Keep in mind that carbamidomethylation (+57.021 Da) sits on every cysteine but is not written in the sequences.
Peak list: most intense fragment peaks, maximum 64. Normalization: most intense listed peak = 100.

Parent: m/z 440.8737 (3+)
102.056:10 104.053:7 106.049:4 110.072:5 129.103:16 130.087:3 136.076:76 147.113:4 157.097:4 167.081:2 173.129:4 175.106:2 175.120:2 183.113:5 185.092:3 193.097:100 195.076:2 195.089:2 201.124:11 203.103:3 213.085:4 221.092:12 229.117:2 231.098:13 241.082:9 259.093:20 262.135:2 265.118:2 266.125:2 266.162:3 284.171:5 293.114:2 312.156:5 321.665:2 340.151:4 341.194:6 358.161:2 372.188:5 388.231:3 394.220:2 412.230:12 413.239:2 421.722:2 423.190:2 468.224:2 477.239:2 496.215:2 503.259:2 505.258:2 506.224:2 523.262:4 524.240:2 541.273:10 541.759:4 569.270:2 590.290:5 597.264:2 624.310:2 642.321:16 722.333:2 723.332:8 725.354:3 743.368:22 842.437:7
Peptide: GYEEVTTEAGHK, probability 99%
Modifications: none; Matched intensity: 87%; Bonds covered: 9 of 11; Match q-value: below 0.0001; Protein: Small ribosomal subunit protein uS8 (rpsH, A1B041); Observed mass: 1319.599 Da
Ions assigned: Imm-E = 102.056 | Imm-H = 110.072 | y1-H2O = 129.103 | y1-NH3 = 130.087 | Imm-Y = 136.076 | y1 = 147.113 | internal-VT-CO = 173.129 | internal-TT-CO = 175.106 | internal-VT-H2O = 183.113 | internal-TT-H2O = 185.092 | a2 = 193.097 | internal-GH = 195.089 | internal-VT = 201.124 | internal-TT = 203.103 | internal-TE-H2O = 213.085 | b2 = 221.092 | internal-EV = 229.117 | internal-TE = 231.098 | internal-EE-H2O = 241.082 | internal-EE = 259.093 | y5-H2O^2 = 262.135 | internal-YE-CO = 265.118 | internal-AGH = 266.125 | y2-H2O = 266.162 | y2 = 284.171 | internal-YE = 293.114 | y6^2 = 321.665 | internal-EEV-H2O = 340.151 | y3 = 341.194 | internal-EEV = 358.161 | y7^2 = 372.188 | y4-H2O = 394.220 | y4 = 412.230 | y8^2 = 421.722 | y9-H2O^2 = 477.239 | y5-H2O = 523.262 | y5 = 541.273 | y10-H2O^2 = 541.759 | y6-H2O = 624.310 | y6 = 642.321 | y7-H2O = 725.354 | y7 = 743.368 | y8 = 842.437

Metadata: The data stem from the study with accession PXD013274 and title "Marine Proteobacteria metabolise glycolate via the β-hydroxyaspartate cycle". This one is from Paracoccus denitrificans PD1222. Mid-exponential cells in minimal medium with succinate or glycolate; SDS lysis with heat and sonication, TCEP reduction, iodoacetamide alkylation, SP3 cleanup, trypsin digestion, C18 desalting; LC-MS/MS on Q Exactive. Conditions of this sample: strain: PD1222; material: cells; time: mid-exponential phase; extract: SDS lysate, tryptic peptides (SP3). Protein cleavage by trypsin. Data were collected on Q Exactive.